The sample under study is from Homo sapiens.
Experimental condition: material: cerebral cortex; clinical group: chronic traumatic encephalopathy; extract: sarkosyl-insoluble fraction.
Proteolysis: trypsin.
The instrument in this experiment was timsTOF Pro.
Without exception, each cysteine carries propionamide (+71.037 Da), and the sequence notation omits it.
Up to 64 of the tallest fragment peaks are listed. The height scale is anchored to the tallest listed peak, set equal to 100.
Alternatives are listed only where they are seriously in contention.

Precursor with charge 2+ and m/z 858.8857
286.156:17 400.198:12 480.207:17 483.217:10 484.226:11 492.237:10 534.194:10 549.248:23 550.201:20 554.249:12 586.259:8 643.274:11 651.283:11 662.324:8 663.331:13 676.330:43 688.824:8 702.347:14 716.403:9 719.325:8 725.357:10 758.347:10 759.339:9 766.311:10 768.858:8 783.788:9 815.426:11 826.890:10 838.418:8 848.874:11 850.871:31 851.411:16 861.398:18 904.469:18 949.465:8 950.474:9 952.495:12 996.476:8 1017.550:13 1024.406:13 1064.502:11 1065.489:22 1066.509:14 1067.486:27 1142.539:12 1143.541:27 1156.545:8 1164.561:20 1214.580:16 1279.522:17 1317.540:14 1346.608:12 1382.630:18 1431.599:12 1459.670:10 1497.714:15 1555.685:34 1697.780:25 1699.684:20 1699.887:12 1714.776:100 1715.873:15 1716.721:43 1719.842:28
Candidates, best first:
- VWNMDTFM[Oxidation]PVGEM[Oxidation]K (confidence 65%)
- VWNM[Oxidation]DTFMPVGEM[Oxidation]K (confidence 20%)
The doubt is over which residue is modified.
Source protein: Kinesin-like protein KIF21A (KIF21A, Q7Z4S6)
Location: 1610-1623
Organism: Homo sapiens
Peak identities, assuming the first:
286.16	b2
400.20	b3
480.21	y4
676.33	y6
1024.41	b8-NH3
1317.54	y11
1431.60	y12